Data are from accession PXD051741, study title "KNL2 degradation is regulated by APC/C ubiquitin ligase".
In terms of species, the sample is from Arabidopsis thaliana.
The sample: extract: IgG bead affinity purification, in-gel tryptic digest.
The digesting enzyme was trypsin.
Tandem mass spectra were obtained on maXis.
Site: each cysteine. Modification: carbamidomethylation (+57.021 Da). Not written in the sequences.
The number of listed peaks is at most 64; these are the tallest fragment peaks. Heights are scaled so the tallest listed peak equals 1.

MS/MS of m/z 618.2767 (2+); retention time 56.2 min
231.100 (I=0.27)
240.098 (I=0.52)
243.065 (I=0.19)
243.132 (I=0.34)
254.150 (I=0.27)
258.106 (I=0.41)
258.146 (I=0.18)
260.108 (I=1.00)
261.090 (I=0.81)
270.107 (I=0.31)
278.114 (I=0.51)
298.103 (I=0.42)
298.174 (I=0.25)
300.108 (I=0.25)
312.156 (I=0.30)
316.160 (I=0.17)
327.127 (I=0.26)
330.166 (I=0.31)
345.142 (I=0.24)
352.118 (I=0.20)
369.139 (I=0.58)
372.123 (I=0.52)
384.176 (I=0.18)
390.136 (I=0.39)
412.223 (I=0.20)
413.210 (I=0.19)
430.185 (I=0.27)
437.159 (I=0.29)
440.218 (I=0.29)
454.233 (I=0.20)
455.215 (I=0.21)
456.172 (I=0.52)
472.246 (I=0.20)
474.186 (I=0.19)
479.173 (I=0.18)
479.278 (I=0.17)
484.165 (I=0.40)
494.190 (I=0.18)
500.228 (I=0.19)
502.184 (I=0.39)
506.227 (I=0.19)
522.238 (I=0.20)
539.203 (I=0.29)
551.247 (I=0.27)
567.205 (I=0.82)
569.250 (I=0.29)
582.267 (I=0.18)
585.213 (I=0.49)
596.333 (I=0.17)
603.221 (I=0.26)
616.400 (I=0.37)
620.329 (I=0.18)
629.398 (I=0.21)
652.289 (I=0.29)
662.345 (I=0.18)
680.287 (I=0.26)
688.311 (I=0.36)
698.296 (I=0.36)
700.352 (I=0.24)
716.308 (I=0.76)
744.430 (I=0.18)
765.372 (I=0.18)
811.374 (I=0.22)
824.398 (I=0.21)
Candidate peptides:
* EEGADTLIEQM: 85%
* something unlisted: 15%
Chemical formula: C50H82N12O22S
Monoisotopic mass: 1234.5387 Da
Explained intensity: 46%
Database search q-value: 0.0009
Neutral mass: 1234.539 Da
Residues the ladder does not order: E1-D5, I8-E9, Q10-M11
Peak assignments:
* 231.100 = a2
* 240.098 = int(EGA-H2O)
* 258.106 = int(EGA)
* 260.108 = y2-H2O
* 261.090 = y2-NH3
* 278.114 = y2
* 298.103 = b3-H2O
* 312.156 = int(DTL-H2O)
* 330.166 = int(DTL)
* 345.142 = int(GADT)
* 369.139 = b4-H2O
* 390.136 = y3-NH3
* 474.186 = a5
* 484.165 = b5-H2O
* 502.184 = b5
* 585.213 = b6-H2O
* 603.221 = b6
* 688.311 = a7
* 698.296 = b7-H2O
* 716.308 = b7
* 811.374 = b8-H2O